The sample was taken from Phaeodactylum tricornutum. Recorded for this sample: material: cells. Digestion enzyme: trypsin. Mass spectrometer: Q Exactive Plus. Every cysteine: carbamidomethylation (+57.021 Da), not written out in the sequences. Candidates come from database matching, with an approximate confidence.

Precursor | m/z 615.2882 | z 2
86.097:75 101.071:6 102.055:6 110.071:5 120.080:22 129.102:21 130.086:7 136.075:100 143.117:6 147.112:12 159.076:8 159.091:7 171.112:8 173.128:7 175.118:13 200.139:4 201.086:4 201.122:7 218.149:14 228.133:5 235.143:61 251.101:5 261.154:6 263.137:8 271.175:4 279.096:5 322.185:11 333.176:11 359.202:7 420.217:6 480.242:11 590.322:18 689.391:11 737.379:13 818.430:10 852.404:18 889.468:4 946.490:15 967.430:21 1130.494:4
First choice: VYDN[Deamidated]GSLFDAK
Confidence: 99%
PTMs: deamidation on N4 | Formula: C55H80N12O20 | Calculated mass: 1228.5612 Da | Mass error: +0.5 ppm | Intensity explained: 71% | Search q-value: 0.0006 | From protein: Large ribosomal subunit protein uL10-like insertion domain-containing protein (PTTT1_LOCUS16988, A0A8J9X1H6) | Protein positions: 192-202 | Taxon: Phaeodactylum tricornutum | Order not shown by the fragments: G5-L7
Matched peaks:
ion	m/z
Imm-L/I	86.097
Imm-F	120.080
y1-H2O	129.102
y1-NH3	130.086
Imm-Y	136.075
y1	147.112
y2-H2O	200.139
y2-NH3	201.122
y2	218.149
a2	235.143
internal YD-CO	251.101
b2	263.137
internal YD	279.096
y3	333.176
y4	480.242
y7	737.379
y8	852.404
y9	967.430
y10	1130.494